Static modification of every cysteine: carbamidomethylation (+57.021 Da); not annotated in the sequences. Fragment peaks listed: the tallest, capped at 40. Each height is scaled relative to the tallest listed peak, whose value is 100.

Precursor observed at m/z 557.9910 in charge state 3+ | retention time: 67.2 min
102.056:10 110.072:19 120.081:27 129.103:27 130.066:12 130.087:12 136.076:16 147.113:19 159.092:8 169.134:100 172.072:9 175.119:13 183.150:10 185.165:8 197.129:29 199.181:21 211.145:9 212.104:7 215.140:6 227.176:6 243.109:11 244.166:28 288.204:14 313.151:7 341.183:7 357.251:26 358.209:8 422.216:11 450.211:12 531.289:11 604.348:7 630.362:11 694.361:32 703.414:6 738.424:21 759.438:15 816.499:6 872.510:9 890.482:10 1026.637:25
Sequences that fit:
- PVPNTHPLLVFVNPK | confident, 99%
Elemental formula: C80H126N20O19
Share of listed intensity explained: 64%
Backbone bonds with an ion: 8 of 14
Protein's organism: Homo sapiens
Neutral mass: 1670.951 Da
Residues the ladder does not order: P1-V2, P3-H6, P7-L8, F11-V12
Matched peaks:
110.07  immonium H
120.08  immonium F
129.10  y1-H2O
130.09  y1-NH3
147.11  y1
169.13  a2
183.15  internal PL-CO
197.13  b2
199.18  internal LL-CO
211.15  internal PL
212.10  internal PN
227.18  internal LL
244.17  y2
313.15  internal PNT
341.18  y3-NH3
358.21  y3
450.21  internal PNTH
604.35  y5
703.41  y6
738.42  y13++
816.50  y7
1026.64  y9

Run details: In terms of species, the sample is from Homo sapiens. The sample: material: bladder tissue; method: LC-MS/MS, Q Exactive HF. For these spectra the fragmentation method was HCD.